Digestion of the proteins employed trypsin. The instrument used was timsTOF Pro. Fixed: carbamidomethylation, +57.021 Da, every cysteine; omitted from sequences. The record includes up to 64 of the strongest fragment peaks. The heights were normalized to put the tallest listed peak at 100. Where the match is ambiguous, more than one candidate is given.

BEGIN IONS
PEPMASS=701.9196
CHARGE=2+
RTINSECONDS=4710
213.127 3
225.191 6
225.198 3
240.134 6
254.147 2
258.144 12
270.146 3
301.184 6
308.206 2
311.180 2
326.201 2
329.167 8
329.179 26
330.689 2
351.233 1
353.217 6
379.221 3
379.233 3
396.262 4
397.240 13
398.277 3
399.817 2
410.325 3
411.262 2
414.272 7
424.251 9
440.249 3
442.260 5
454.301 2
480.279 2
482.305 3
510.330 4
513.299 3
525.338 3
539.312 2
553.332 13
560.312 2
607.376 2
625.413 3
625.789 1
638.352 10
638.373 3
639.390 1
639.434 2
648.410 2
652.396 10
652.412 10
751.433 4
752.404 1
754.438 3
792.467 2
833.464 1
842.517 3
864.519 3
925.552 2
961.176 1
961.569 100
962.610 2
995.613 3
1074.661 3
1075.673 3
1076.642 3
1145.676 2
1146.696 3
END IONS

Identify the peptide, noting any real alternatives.
1. GSLALPLLSAAVYK, probability 99%

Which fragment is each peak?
{"961.569": "y9", "329.179": "b4", "553.332": "internal PLLSAA", "258.144": "b3", "652.396": "b7", "638.352": "y6", "424.251": "b5-H2O", "414.272": "a5", "301.184": "a4", "240.134": "b3-H2O", "442.260": "b5", "751.433": "y7", "1075.673": "y10 13C", "864.519": "y8", "1074.661": "y10", "1145.676": "y11", "539.312": "b6", "480.279": "y4"}

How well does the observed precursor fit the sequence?
That is an error of +1.1 ppm, since the calculated m/z is 701.9189.

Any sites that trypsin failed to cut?
Missed cleavages: none.

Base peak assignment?
It is y9 at m/z 961.569: the last 9 residues (PLLSAAVYK), charge 1+.

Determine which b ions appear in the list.
b3, b4, b5, b6 and b7.